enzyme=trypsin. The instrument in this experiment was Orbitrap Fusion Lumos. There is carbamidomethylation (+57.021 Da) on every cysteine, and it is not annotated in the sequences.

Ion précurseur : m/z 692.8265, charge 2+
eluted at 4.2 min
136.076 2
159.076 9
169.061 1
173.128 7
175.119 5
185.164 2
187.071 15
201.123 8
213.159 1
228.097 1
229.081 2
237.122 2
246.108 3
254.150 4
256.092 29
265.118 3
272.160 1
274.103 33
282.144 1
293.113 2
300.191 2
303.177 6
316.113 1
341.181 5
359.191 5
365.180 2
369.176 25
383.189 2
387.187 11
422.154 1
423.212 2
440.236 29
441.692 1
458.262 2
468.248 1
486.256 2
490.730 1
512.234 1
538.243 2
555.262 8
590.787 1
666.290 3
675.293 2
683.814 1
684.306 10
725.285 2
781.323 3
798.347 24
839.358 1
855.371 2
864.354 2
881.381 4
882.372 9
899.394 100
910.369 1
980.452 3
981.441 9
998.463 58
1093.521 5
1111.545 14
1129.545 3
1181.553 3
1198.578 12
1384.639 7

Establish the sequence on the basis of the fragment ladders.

The 2+ precursor at m/z 692.8265 corresponds to a neutral mass of 1383.638 Da.

Take water plus a proton (19.018) as the start and read the y series from the C-terminus:
y1 175.119: +156.101 = R
y2 303.177: +128.058 = Q
y3 440.236: +137.059 = H
y4 555.262: +115.026 = D
y5 684.306: +129.044 = E
y6 798.347: +114.041 = N
y7 899.394: +101.047 = T
y8 998.463: +99.069 = V
y9 1111.545: +113.082 = L/I
y10 1198.578: +87.033 = S
Going from the last y ion to the whole peptide (MH+): 186.07 = a gap that may be W, or A + D, or E + G (this step gives no order)

Reading from the N-terminal end, the b series starts at a proton (1.007):
b? 187.071: +186.064 = a gap that may be W, or A + D, or E + G (this step gives no order)
b? 274.103: +87.032 = S
b? 387.187: +113.084 = L/I
b? 486.256: +99.069 = V

Combined: <gap 186.064>SLVTNEDHQR. These steps give only the mass of each gap. L is written for L/I.

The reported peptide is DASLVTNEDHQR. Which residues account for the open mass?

- DA: calculated 186.064, observed 186.064
The whole peptide comes to 1383.638 Da, against 1383.638 measured.

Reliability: 99%
Fragment ions:
- y7, 899.394
- y8, 998.463
- b3, 274.103
- b3-H2O, 256.092
- y3, 440.236
- b4-H2O, 369.176
- y6, 798.347
- b2, 187.071
- y9, 1111.545
- y10, 1198.578
- b4, 387.187
- y5, 684.306
- a2, 159.076
- y7-NH3, 882.372
- y8-NH3, 981.441
- y4, 555.262
- SL internal, 201.123
- parent, 1384.639
- SL-CO internal, 173.128
- y2, 303.177
- y1, 175.119
- a4, 359.191
- y7-H2O, 881.381
- ASL-H2O internal, 254.150
- y6-NH3, 781.323
- a3, 246.108
- y10-NH3, 1181.553
- y8-H2O, 980.452
- y5-H2O, 666.290
- b5, 486.256
- y3-NH3, 423.212
- LV-CO internal, 185.164
- SLV internal, 300.191
- a5, 458.262
- ASL internal, 272.160
- LV internal, 213.159
- y10-H2O²⁺, 590.787
- parent-H2O²⁺, 683.814
- y8-H2O²⁺, 490.730
- y7-NH3²⁺, 441.692
- b5-H2O, 468.248
- b2-H2O, 169.061